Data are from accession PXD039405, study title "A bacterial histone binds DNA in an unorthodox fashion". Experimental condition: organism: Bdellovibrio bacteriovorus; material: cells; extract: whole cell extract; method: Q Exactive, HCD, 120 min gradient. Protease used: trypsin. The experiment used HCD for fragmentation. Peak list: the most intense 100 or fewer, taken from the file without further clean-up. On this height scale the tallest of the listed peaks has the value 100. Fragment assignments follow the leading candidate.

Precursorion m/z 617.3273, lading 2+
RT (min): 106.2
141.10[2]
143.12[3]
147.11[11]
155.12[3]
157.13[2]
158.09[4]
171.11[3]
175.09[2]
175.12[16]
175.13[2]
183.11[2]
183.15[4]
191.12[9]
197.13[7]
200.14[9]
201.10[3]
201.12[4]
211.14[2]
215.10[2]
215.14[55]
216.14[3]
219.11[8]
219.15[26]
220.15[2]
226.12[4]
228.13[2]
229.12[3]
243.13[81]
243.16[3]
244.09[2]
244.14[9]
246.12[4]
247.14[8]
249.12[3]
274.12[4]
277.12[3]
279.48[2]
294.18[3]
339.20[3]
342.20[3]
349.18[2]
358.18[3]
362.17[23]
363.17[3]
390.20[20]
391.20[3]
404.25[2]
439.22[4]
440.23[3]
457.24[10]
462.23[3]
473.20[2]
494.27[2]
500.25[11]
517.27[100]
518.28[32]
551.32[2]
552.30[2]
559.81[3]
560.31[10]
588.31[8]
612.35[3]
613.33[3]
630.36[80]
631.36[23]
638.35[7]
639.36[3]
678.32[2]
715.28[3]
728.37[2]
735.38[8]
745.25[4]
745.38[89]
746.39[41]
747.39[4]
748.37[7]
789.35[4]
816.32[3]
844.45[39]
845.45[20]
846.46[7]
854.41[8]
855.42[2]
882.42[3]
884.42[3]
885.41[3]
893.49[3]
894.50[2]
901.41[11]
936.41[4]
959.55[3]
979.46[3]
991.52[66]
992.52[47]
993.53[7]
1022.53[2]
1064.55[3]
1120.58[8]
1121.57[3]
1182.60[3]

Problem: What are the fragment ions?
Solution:
mz,ion
517.27,y5
745.38,y7
243.13,b2
630.36,y6
991.52,y9
215.14,a2
992.52,y9 isotope
746.39,y7 isotope
844.45,y8
518.28,y5 isotope
219.15,internal FV-CO
631.36,y6 isotope
362.17,internal FVD
845.45,y8 isotope
390.20,b3
175.12,y1
500.25,y5-NH3
244.14,b2 isotope
247.14,internal FV
993.53,y9 2nd isotope
846.46,y8 2nd isotope
747.39,y7 2nd isotope
158.09,y1-NH3
201.12,internal DL-CO
183.15,internal LP-CO
216.14,a2 isotope
249.12,internal EF-CO
613.33,y6-NH3
363.17,internal FVD isotope
391.20,b3 isotope
277.12,internal EF
229.12,internal DL
612.35,y6-H2O
349.18,y3
728.37,y7-NH3
215.10,internal VD
220.15,internal FV-CO isotope
211.14,internal LP

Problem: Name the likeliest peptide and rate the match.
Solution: {"LEFVDLPASSR": 0.99}